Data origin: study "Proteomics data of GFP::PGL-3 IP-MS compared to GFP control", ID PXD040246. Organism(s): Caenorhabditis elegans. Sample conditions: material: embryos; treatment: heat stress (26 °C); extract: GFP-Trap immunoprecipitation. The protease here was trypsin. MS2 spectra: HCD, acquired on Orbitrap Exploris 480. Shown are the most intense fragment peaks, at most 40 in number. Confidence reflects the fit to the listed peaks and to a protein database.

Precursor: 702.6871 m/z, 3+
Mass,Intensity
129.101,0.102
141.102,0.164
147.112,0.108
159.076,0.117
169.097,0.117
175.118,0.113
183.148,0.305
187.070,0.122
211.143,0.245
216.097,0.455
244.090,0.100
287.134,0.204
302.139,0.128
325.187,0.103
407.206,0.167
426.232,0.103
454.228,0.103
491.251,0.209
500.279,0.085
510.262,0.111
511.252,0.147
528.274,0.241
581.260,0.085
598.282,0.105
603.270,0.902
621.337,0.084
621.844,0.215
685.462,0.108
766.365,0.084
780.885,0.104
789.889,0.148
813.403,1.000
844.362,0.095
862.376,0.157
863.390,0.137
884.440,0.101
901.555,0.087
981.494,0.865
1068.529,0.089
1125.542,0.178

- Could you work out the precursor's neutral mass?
  Subtract 1.00728 from the m/z and multiply the result by 3: 2105.039 Da.

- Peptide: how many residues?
  The peptide is 21 residues long.

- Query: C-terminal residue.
  R = arginine.

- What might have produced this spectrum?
  SQAAGLPLNEGSPAPLPSEDR - 99%

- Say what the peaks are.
  141.102 internal PA-CO, 159.076 internal EG-CO, 169.097 internal PA, 175.118 y(1), 183.148 internal LP-CO, 187.070 internal EG, 211.143 internal LP, 216.097 b(2), 244.090 internal NE, 287.134 b(3), 302.139 y(5)^2, 325.187 internal PLN, 407.206 y(7)^2, 454.228 internal PLNE, 491.251 y(9)^2, 500.279 a(6), 510.262 b(6)-H2O, 511.252 b(6)-NH3, 528.274 b(6), 598.282 internal PLNEGS, 603.270 y(5), 780.885 y(15)-H2O^2, 789.889 y(15)^2, 813.403 y(7), 884.440 y(8), 981.494 b(10), 1068.529 y(10), 1125.542 b(12)

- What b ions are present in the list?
  b2, b3, b6, b10 and b12.

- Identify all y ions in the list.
  y1, y5, y7, y8, y9, y10 and y15.